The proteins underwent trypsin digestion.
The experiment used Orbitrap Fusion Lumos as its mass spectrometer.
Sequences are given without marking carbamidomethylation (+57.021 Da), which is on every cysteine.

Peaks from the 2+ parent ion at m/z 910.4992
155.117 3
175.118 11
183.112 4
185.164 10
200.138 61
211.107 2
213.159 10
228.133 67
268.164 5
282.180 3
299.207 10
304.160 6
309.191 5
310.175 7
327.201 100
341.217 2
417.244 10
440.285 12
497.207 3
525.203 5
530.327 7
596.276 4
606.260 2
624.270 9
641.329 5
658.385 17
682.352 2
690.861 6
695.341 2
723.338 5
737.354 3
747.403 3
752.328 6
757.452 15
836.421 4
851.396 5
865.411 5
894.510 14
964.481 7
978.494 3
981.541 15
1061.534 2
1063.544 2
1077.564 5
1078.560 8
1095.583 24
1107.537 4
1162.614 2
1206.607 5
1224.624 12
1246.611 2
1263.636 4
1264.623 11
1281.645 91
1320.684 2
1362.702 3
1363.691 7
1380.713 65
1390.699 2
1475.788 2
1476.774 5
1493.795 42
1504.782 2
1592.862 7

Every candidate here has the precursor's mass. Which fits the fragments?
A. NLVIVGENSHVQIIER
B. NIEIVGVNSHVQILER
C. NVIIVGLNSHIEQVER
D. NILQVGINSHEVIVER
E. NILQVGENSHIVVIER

Answer: A (NLVIVGENSHVQIIER). Matched b and y ion counts: 22 for A, 13 for B, 11 for C, 5 for D and 6 for E.

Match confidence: 0.99
Identified fragments:
175.118	y1
185.164	int LV-CO
200.138	a2
211.107	b2-NH3
213.159	int LV
228.133	b2
299.207	a3
304.160	y2
309.191	b3-H2O
310.175	b3-NH3
327.201	b3
341.217	int VQI
417.244	y3
440.285	b4
530.327	y4
641.329	y11 2+
658.385	y5
682.352	y12-NH3 2+
690.861	y12 2+
747.403	y13 2+
757.452	y6
894.510	y7
981.541	y8
1063.544	b10
1077.564	y9-H2O
1078.560	y9-NH3
1095.583	y9
1162.614	b11
1206.607	y10-H2O
1224.624	y10
1263.636	y11-H2O
1264.623	y11-NH3
1281.645	y11
1362.702	y12-H2O
1363.691	y12-NH3
1380.713	y12
1475.788	y13-H2O
1476.774	y13-NH3
1493.795	y13
1592.862	y14